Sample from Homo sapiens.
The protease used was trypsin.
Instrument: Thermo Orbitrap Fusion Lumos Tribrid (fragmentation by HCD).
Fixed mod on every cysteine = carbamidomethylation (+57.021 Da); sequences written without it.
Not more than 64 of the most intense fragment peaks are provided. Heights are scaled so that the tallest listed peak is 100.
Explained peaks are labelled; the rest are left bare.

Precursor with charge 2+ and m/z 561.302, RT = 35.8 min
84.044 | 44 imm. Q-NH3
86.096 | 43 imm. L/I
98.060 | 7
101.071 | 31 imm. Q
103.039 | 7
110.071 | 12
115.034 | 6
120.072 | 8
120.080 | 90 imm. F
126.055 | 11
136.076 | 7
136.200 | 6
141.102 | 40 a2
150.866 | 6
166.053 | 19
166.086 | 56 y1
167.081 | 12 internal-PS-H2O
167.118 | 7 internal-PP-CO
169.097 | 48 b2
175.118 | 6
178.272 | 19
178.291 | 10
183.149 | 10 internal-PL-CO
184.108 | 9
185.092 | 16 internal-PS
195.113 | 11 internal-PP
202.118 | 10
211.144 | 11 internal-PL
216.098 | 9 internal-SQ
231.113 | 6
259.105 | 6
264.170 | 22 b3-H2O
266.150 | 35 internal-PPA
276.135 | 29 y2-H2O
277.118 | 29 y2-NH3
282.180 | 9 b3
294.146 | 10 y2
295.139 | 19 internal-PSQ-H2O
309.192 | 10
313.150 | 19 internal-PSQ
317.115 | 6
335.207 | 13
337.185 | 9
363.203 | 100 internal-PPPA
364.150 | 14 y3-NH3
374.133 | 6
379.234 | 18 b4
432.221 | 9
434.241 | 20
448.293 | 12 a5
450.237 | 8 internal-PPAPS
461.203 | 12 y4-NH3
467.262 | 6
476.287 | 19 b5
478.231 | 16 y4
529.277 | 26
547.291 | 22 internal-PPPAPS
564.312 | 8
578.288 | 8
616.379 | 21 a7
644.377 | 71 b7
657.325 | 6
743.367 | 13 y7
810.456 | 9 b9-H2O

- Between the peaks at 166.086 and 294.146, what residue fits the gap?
  Delta = 128.060; match: glutamine (Q) (residue mass 128.059).

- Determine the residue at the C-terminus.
  That is phenylalanine (F).

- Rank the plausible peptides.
  1. APLPPPAPSQF: 0.99

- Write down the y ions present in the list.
  y1, y2, y4 and y7.

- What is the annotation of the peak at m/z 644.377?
  That peak, m/z 644.377, is b7: the first 7 residues (APLPPPA), charge 1+.